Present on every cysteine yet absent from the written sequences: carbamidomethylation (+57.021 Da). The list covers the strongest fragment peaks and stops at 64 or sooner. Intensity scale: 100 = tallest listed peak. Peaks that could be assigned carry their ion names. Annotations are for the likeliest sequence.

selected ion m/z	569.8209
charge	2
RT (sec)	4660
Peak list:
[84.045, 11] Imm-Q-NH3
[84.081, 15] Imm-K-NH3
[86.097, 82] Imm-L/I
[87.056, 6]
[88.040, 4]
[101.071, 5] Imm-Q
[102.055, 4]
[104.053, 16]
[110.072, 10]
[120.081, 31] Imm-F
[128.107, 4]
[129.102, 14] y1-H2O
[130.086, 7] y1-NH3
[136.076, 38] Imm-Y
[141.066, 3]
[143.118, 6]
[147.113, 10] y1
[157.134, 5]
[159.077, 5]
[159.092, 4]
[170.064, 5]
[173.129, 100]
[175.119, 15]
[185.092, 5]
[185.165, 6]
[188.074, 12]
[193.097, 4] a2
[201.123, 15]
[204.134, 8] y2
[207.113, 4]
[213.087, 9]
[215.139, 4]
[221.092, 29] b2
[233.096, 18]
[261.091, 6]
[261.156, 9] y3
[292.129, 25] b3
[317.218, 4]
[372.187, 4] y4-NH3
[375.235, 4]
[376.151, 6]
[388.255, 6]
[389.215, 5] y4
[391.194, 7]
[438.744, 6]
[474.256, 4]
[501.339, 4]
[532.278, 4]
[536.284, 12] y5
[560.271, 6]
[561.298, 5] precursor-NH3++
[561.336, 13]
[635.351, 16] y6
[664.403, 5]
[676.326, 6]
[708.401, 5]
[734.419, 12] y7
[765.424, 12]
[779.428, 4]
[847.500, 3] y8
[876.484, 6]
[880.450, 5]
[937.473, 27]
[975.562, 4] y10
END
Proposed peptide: YGALVVFQGGK
Match probability: 90%
PTMs: none; Chemical formula: C54H83N13O14; Mass error: +7.9 ppm; Matched intensity: 47%; Cleavages seen: 10 of 10; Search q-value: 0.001; Source protein: Elongation factor Ts, mitochondrial (TSFM, A0A8C4DKH0); Location: 219-229; Observed mass: 1137.627 Da

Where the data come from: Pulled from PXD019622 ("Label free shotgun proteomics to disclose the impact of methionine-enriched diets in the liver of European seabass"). The sample was sourced from Dicentrarchus labrax. Recorded for this sample: material: liver; time: 85 days of feeding. Enzyme used for proteolysis: trypsin. Mass spectrometer used: Q Exactive.